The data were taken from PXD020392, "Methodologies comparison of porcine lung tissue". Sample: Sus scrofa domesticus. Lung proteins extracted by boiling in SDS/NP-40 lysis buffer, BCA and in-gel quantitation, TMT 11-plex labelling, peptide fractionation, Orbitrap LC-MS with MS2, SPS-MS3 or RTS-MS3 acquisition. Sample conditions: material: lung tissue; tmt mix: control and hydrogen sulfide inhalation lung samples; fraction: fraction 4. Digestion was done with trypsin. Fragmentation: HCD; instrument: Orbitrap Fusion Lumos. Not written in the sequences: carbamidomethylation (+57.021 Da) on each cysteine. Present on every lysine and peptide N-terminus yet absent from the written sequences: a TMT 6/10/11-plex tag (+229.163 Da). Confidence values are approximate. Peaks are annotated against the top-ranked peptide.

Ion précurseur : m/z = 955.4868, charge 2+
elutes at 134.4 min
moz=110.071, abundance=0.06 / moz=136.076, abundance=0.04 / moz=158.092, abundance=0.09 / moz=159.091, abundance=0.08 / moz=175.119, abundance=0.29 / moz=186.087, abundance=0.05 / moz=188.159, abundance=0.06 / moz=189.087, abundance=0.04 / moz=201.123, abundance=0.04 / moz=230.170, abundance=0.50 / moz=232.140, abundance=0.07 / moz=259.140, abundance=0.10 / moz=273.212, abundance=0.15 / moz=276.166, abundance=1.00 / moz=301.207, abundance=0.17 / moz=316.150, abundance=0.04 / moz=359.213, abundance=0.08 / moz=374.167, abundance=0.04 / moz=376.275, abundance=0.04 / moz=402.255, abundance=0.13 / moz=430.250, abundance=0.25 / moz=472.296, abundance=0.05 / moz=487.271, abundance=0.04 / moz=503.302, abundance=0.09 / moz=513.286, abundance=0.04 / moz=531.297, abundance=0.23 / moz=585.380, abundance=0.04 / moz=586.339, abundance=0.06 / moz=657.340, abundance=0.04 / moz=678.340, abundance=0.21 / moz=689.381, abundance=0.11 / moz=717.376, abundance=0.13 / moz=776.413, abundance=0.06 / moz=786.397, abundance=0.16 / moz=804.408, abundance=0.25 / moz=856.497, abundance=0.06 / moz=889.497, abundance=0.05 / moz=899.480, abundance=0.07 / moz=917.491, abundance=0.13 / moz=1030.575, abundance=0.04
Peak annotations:
158.092,y(1)-17
159.091,imm. W
175.119,y(1)
189.087,int. ST
201.123,int. SL
230.170,cleaved tag
259.140,y(2)-17
273.212,a(1)
276.166,y(2)
301.207,b(1)
316.150,int. LSD
374.167,y(3)-17
402.255,a(2)
430.250,b(2)
503.302,a(3)
513.286,b(3)-18
531.297,b(3)
678.340,y(6)
689.381,a(4)
717.376,b(4)
776.413,a(5)
786.397,b(5)-18
804.408,b(5)
889.497,a(6)
899.480,b(6)-18
917.491,b(6)
1030.575,b(7)
Top hit: AETWSLLSDSTVDTR
Conf.: high, 99%
Modifications: only the fixed ones
Theoretical neutral mass: 1908.9632 Da
Precursor mass error: -2.2 ppm
Backbone bonds with an ion: 10 of 14
Precursor neutral mass: 1908.959 Da
Residues whose order the peaks leave open: S8-D9, S10-D13